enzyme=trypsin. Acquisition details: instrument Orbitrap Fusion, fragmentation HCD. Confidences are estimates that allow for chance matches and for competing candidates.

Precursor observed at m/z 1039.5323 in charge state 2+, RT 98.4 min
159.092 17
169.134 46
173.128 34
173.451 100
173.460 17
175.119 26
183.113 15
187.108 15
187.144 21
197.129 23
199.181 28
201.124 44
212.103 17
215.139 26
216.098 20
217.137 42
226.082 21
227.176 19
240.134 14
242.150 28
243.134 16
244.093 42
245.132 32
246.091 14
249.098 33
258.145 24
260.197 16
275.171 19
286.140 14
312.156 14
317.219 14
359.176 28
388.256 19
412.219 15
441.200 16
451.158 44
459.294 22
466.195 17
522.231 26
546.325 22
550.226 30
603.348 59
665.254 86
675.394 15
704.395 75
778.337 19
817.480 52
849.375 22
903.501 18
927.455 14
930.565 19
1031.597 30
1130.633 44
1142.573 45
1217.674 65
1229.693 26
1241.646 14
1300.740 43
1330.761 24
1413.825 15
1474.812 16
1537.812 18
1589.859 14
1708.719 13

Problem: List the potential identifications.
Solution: (pyro)-QHSDVDIAVVQIDQFRPK
Conf.: 90%
Alternative assignments: -

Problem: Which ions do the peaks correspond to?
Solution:
m/z 665.254: b6
m/z 1130.633: y9
m/z 451.158: b4
m/z 1300.740: y11
m/z 249.098: b2
m/z 550.226: b5
m/z 1229.693: y10
m/z 522.231: a5
m/z 849.375: b8
m/z 778.337: b7
m/z 903.501: y7
m/z 675.394: y5
m/z 1413.825: y12
Likely interfering peptide: LMNEDGSLGETLLTGSALQK (2+), giving b2 245.132, y2 275.171, b3 359.176, y3 388.256, y4 459.294, y5 546.325, y6 603.348, y7 704.395, y8 817.480, y9 930.565, y12 1217.674, y13 1330.761, y15 1474.812